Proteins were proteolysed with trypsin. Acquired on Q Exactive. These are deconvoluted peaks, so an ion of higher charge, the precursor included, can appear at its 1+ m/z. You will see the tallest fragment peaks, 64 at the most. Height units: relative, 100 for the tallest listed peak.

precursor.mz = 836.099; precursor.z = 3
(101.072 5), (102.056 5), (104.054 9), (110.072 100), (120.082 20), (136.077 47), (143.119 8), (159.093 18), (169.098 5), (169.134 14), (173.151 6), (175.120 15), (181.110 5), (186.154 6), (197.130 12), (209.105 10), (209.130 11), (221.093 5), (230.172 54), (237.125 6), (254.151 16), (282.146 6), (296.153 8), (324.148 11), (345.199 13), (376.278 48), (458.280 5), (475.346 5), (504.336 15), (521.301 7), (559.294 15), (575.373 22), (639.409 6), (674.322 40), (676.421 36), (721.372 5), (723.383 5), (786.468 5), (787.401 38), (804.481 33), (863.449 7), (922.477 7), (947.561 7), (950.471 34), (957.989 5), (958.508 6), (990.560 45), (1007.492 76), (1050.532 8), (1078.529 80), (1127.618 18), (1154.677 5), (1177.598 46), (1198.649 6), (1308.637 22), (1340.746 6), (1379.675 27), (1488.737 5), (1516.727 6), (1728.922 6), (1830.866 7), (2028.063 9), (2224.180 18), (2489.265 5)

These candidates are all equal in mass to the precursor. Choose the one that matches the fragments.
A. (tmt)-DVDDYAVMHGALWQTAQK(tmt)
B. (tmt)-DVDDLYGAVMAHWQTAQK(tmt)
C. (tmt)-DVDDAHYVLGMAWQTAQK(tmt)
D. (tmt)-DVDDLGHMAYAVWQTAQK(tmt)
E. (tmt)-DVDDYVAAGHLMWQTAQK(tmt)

Select B ((tmt)-DVDDLYGAVMAHWQTAQK(tmt)). The number of matched b and y ions is 12 for A, 20 for B, 11 for C, 12 for D and 13 for E.

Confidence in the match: near certain, 99%
Fragment matches: 376.278 = y1 | 504.336 = y2 | 575.373 = y3 | 676.421 = y4 | 804.481 = y5 | 990.560 = y6 | 1127.618 = y7 | 1198.649 = y8 | 721.372 = y17+++ | 345.199 = b1 | 559.294 = b3 | 674.322 = b4 | 787.401 = b5 | 950.471 = b6 | 1007.492 = b7 | 1078.529 = b8 | 1177.598 = b9 | 1308.637 = b10 | 1379.675 = b11 | 1516.727 = b12 | 1830.866 = b14 | 786.468 = y5-H2O | 922.477 = a6 | 1050.532 = a8 | 1488.737 = a12 | 181.110 = internal AH-CO | 209.105 = internal AH | 221.093 = internal YG | 296.153 = internal HW-CO | 324.148 = internal HW | 101.072 = imm(Q) | 104.054 = imm(M) | 110.072 = imm(H) | 136.077 = imm(Y) | 159.093 = imm(W) | 230.172 = whole tag